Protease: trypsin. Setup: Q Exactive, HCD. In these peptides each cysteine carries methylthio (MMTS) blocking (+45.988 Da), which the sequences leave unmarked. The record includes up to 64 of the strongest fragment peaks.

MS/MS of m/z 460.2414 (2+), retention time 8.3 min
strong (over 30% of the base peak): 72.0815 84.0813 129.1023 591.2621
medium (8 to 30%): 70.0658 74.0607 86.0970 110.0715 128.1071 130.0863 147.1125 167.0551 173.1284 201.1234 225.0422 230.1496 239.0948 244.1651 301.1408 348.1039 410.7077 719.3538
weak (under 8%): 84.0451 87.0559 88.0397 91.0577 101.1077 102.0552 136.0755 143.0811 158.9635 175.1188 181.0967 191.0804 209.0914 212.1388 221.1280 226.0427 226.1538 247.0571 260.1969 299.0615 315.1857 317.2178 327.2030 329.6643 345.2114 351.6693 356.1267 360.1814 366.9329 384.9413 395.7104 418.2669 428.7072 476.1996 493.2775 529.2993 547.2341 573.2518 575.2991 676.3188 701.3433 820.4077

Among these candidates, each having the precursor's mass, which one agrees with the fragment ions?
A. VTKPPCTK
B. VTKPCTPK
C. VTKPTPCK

Pick B, VTKPCTPK.

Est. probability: 0.99
Peak labels: 147.1125 is y1, 244.1651 is y2, 345.2114 is y3, 591.2621 is y5, 719.3538 is y6, 360.1814 is y6 2+, 820.4077 is y7, 410.7077 is y7 2+, 201.1234 is b2, 676.3188 is b6, 129.1023 is y1-H2O, 130.0863 is y1-NH3, 226.1538 is y2-H2O, 327.2030 is y3-H2O, 476.1996 is y4-H2O, 239.0948 is y4-NH3 2+, 573.2518 is y5-H2O, 701.3433 is y6-H2O, 351.6693 is y6-NH3 2+, 173.1284 is a2, 212.1388 is int(TK-H2O), 230.1496 is int(TK), 247.0571 is int(PC), 348.1039 is int(PCT), 70.0658 is P immonium, 72.0815 is V immonium, 74.0607 is T immonium, 84.0813 is K-NH3 immonium, 101.1077 is K immonium